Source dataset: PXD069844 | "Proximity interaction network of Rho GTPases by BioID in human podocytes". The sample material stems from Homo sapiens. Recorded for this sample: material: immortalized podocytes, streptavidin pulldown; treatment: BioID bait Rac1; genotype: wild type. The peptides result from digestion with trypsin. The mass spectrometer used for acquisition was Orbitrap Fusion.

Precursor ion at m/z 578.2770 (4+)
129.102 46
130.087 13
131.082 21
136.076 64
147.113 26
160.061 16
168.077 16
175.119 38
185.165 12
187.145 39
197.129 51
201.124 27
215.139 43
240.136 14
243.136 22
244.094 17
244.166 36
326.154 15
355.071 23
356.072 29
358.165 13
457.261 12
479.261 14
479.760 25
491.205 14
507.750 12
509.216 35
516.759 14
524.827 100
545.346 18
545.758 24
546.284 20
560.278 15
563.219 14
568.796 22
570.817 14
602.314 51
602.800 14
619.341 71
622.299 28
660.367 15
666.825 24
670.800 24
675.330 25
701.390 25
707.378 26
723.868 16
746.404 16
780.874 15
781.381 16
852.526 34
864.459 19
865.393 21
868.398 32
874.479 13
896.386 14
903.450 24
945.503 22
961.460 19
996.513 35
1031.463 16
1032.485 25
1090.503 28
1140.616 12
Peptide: unassigned